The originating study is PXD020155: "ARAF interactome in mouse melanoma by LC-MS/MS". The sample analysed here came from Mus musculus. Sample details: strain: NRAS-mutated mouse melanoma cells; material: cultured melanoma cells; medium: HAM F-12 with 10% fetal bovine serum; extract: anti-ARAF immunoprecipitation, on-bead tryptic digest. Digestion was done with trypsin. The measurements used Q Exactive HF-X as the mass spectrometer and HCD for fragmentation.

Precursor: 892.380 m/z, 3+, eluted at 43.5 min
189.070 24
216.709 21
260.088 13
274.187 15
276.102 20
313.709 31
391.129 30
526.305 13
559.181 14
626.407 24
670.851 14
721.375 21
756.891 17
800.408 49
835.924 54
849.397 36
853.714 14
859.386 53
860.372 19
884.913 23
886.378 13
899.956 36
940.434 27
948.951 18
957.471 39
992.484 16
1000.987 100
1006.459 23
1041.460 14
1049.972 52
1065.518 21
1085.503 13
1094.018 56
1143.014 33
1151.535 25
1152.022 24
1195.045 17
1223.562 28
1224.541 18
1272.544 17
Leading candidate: MGSDGESDQASATSSDEVQS(ph)PVRVR, fairly high, 85%
Mods: phosphorylation on S20
Calculated monoisotopic mass: 2674.1178 Da
Bond coverage: 11 of 24
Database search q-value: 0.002
Neutral mass: 2674.118 Da
Fragment ions: b2 = 189.070 | internal GSD = 260.088 | y2 = 274.187 | b3 = 276.102 | y5 2+ = 313.709 | b4 = 391.129 | y9-H3PO4 2+ = 526.305 | b6-H2O = 559.181 | y5 = 626.407 | y12-H3PO4 2+ = 670.851 | y13-H3PO4 2+ = 721.375 | y14-H3PO4 2+ = 756.891 | y15-H3PO4 2+ = 800.408 | y16-H3PO4 2+ = 835.924 | y15 2+ = 849.397 | y16 2+ = 884.913 | precursor-H2O 3+ = 886.378 | y17-H3PO4 2+ = 899.956 | y17-NH3 2+ = 940.434 | y17 2+ = 948.951 | y18-H3PO4 2+ = 957.471 | y19-H3PO4 2+ = 1000.987 | y18 2+ = 1006.459 | y19-NH3 2+ = 1041.460 | y19 2+ = 1049.972 | y20-H3PO4 2+ = 1065.518 | y21-H3PO4 2+ = 1094.018 | y21 2+ = 1143.014 | y22-H3PO4 2+ = 1151.535 | y23-H3PO4 2+ = 1195.045 | y24-H3PO4 2+ = 1223.562 | y24 2+ = 1272.544